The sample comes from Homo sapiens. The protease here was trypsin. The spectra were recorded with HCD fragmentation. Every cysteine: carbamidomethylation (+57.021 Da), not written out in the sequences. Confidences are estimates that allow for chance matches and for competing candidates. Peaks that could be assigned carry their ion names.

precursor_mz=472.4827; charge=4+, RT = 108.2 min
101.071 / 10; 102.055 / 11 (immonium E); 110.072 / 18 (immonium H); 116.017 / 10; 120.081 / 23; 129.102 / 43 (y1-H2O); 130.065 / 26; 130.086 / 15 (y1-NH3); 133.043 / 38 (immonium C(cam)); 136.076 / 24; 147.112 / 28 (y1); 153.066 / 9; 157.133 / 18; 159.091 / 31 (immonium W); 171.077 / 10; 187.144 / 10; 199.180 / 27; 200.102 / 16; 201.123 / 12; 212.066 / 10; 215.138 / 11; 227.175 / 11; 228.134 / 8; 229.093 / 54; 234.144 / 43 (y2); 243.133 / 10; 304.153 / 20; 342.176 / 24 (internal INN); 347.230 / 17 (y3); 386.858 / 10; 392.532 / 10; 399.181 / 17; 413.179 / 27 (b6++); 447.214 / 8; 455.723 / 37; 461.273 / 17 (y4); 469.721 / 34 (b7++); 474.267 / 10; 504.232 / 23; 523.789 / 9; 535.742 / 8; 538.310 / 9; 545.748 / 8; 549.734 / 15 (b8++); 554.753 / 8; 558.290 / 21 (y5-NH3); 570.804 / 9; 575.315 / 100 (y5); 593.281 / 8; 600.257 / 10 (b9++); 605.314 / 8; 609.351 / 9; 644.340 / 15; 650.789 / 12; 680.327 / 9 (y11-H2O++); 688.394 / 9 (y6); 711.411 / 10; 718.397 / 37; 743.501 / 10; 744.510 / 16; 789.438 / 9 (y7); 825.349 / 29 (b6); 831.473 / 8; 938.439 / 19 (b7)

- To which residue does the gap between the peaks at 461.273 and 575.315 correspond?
  The spacing of 114.042 matches asparagine (N), whose residue mass is 114.043.

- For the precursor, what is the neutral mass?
  The neutral mass is 1885.902 Da, from (m/z − 1.00728) × 4.

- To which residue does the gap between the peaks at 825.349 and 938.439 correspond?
  For a gap of 113.090, the match is leucine or isoleucine (L/I), with residue mass 113.084.

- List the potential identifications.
  KDHEEWICTINNISK, 99%

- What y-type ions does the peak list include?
  y1, y2, y3, y4, y5, y6 and y7.

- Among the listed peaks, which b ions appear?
  b6, b7, b8 and b9.

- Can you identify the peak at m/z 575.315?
  What appears at m/z 575.315 is y5, namely the last 5 residues (NNISK), charge 1+.